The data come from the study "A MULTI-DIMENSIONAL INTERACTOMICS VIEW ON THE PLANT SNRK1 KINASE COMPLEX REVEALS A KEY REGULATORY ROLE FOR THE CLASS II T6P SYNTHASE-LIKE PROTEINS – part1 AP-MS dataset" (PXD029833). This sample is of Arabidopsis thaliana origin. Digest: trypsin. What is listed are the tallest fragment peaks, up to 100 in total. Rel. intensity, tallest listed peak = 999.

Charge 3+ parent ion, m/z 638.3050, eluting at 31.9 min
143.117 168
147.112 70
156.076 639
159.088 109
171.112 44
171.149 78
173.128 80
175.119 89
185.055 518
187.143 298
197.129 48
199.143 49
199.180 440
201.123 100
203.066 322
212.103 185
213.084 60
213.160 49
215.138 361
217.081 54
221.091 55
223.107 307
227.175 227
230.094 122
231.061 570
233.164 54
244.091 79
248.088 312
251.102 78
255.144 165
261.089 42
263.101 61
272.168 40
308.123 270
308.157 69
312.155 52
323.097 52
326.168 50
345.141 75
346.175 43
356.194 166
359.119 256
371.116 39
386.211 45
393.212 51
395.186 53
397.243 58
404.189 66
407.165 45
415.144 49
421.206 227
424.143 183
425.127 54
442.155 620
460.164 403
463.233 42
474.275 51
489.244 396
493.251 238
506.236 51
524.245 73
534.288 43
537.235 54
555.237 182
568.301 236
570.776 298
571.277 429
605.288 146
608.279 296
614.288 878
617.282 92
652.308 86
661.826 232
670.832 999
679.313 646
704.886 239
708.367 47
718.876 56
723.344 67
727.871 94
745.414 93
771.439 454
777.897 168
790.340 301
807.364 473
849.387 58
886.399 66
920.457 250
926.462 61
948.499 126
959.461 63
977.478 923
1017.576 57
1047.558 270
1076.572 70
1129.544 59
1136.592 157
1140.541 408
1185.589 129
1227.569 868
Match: DDQTLLSYGLQADHTVH - near certain
Modifications: none
Error: -1.6 ppm
Share of listed intensity explained: 70%
Peptide ends: one end was not made by the enzyme
Annotation:
ion	m/z
y12++	670.832
y9	977.478
y11++	614.288
y11	1227.569
y6	679.313
y1	156.076
b4-H2O	442.155
b2	231.061
y7	807.364
internal LL-CO	199.180
y10	1140.541
b4	460.164
y9++	489.244
internal TL	215.138
a2	203.066
internal SY-CO	223.107
y7-NH3	790.340
y10++	570.776
internal TL-CO	187.143
y5	608.279
internal SYG	308.123
b3	359.119
y8	920.457
y4	493.251
y12-H2O++	661.826
internal LL	227.175
internal LSYG	421.206
b5-H2O	555.237
internal GL-CO	143.117
y14++	777.897
y3	356.194
y2	255.144
y11-H2O++	605.288
internal LS	201.123
internal LS-CO	173.128
internal DQ	244.091
internal SY	251.102
internal DQT	345.141
y7++	404.189
y9-H2O	959.461
internal YG	221.091
y7-H2O++	395.186
internal TL-H2O	197.129
internal GL	171.112